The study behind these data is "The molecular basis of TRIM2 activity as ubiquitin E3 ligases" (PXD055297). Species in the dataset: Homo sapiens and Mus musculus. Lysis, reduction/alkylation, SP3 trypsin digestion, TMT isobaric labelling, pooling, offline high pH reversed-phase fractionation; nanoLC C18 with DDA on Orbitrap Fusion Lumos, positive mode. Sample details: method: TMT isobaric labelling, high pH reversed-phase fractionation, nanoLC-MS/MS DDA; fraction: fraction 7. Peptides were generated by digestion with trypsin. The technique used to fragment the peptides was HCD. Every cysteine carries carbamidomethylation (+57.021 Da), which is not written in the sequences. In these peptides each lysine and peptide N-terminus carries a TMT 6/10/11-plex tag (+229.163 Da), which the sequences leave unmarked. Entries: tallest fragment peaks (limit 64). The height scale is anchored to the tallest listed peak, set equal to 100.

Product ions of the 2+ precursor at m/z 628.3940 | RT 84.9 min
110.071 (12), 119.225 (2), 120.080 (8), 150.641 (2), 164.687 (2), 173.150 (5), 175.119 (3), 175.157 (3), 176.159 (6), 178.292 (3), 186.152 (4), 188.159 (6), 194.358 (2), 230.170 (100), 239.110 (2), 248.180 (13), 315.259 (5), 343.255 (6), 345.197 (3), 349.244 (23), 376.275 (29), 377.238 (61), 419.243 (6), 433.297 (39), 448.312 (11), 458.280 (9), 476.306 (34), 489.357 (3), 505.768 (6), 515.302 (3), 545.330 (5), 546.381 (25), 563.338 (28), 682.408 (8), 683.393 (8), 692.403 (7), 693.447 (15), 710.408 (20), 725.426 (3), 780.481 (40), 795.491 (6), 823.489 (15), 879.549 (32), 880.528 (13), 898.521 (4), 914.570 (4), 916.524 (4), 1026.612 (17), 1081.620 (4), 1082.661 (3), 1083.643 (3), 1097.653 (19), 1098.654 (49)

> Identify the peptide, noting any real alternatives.
1. FVSFLGK [secure, 99%]

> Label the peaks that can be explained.
mz,ion
120.08,imm. F
230.17,whole tag
349.24,a1
376.28,y1
377.24,b1
433.30,y2
448.31,a2
476.31,b2
545.33,b3-H2O
546.38,y3
563.34,b3
682.41,a4
692.40,b4-H2O
693.45,y4
710.41,b4
780.48,y5
795.49,a5
823.49,b5
879.55,y6

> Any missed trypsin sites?
None were missed.

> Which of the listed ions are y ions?
y1, y2, y3, y4, y5 and y6.